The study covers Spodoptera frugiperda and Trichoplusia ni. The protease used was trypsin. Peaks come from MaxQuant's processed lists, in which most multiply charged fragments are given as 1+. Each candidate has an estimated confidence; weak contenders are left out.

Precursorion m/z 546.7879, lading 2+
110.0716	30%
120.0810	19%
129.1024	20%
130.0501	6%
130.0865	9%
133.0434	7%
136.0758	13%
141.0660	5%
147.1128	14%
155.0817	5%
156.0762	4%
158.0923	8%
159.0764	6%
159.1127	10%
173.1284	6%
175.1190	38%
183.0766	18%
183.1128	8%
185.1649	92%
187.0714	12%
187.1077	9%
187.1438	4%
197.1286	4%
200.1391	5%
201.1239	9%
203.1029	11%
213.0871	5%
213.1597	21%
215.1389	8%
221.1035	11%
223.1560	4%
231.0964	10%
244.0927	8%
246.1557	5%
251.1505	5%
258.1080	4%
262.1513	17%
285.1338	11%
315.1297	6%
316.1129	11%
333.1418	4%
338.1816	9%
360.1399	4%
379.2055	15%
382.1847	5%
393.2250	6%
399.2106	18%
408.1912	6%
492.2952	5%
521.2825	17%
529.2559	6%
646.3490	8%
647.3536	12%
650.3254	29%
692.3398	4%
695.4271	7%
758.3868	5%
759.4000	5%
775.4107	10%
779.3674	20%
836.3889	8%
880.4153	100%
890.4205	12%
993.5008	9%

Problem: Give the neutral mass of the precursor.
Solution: 1091.561 Da, found by subtracting 1.00728 from the m/z and multiplying the difference by 2.

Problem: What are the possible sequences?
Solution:
  VITEEQFAR, confident

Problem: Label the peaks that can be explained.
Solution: 175.1190 [y1], 246.1557 [y2], 393.2250 [y3], 521.2825 [y4], 650.3254 [y5], 779.3674 [y6], 880.4153 [y7], 993.5008 [y8], 213.1597 [b2], 158.0923 [y1-NH3], 185.1649 [a2], 187.1438 [int IT-CO], 197.1286 [int IT-H2O], 203.1029 [int TE-CO], 213.0871 [int TE-H2O], 215.1389 [int IT], 231.0964 [int TE], 258.1080 [int EQ], 360.1399 [int TEE], 120.0810 [F immonium]

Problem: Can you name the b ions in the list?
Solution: b2.

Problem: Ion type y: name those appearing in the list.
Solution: y1, y2, y3, y4, y5, y6, y7 and y8.

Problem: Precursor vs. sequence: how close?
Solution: m/z calculated: 546.7878. Resulting error: +0.1 ppm.

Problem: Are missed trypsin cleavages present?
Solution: None.